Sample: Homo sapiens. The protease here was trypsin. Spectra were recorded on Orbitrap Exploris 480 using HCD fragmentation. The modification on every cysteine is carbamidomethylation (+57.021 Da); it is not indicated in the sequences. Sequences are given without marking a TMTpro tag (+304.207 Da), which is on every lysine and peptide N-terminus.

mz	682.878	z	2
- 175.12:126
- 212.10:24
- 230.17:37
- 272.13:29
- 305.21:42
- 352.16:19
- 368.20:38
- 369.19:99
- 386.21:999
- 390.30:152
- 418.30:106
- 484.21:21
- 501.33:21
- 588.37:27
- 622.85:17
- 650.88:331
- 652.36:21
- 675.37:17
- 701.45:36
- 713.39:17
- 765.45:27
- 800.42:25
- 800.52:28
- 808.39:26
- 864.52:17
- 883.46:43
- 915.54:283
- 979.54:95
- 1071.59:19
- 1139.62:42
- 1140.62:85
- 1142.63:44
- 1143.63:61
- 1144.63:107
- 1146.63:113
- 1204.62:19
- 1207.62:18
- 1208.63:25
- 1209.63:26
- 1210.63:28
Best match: IM(ox)SIVDPNR
Confidence in the match: 99%
Alternative assignments: none found
Chemical formula: C52[13C]7H102N14[15N]2O18S | Calculated mass: 1363.7454 Da | Observed mass: 1363.741 Da | Residues the ladder does not order: P7-N8
Fragment assignments: 386.21 [y3], 650.88 [prec-CH4SO++], 915.54 [b6-CH4SO], 390.30 [a1], 175.12 [y1], 418.30 [b1], 369.19 [y3-NH3], 979.54 [b6], 883.46 [y8-CH4SO], 305.21 [tag ion], 368.20 [y3-H2O], 701.45 [b4-CH4SO], 272.13 [y2-NH3], 800.52 [b5-CH4SO], 588.37 [b3-CH4SO], 765.45 [b4], 800.42 [y7], 212.10 [internal PN], 652.36 [b3], 501.33 [b2-CH4SO], 484.21 [y4-NH3], 713.39 [y6], 864.52 [b5]